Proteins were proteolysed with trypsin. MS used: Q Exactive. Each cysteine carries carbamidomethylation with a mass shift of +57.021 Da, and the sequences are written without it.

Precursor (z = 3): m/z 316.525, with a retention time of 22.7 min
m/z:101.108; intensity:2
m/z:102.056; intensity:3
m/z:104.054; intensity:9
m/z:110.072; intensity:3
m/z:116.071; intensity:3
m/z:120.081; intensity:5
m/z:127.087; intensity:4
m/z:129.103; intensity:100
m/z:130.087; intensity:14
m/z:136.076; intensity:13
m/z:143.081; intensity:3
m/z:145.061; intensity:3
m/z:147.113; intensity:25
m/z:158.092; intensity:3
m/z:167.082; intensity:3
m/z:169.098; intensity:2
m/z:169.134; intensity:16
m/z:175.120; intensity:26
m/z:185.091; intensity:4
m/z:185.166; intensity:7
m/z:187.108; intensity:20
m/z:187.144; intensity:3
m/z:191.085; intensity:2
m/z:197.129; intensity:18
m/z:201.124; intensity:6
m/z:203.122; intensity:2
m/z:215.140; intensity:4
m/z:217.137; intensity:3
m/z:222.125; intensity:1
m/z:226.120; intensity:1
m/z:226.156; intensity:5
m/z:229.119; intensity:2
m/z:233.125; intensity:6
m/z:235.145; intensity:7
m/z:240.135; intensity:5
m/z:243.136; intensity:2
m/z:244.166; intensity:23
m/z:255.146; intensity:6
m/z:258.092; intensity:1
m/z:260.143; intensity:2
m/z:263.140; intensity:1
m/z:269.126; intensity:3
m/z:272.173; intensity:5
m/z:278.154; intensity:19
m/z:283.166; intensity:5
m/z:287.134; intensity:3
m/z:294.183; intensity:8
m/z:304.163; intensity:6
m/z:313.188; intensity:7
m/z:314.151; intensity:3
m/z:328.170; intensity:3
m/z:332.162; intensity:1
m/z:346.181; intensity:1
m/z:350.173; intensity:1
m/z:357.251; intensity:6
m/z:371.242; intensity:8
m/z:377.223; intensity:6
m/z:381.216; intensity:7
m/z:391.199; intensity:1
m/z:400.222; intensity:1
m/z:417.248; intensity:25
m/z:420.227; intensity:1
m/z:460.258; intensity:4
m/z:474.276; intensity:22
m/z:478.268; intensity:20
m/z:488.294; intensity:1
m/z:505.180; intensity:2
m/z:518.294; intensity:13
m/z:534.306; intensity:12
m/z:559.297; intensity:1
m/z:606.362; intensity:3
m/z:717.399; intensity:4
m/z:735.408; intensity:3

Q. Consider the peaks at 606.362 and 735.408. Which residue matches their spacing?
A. The residue matching the gap of 129.046 is glutamate (E), residue mass 129.043.

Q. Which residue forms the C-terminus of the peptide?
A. Lysine [K].

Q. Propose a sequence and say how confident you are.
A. IVEKPSFK
Confidence: 0.99
Next best: none found

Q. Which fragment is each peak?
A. {"y1 +K": 147.113, "y2 +F": 294.183, "y3 +S": 381.216, "y4 +P": 478.268, "y5 +K": 606.362, "y6 +E": 735.408, "y1-18": 129.103, "y1-17": 130.087, "y4-18": 460.258, "y6-18": 717.399, "a2": 185.166, "immonium K": 101.108, "immonium E": 102.056, "immonium F": 120.081}

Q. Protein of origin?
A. Large ribosomal subunit protein bL19 (rplS, A0AA87TG97, Treponema medium), residues 15 to 22.

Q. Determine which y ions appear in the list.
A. y1, y2, y3, y4, y5 and y6.

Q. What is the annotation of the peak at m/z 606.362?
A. Assignment for m/z 606.362: y5, i.e. the last 5 residues (KPSFK), charge 1+.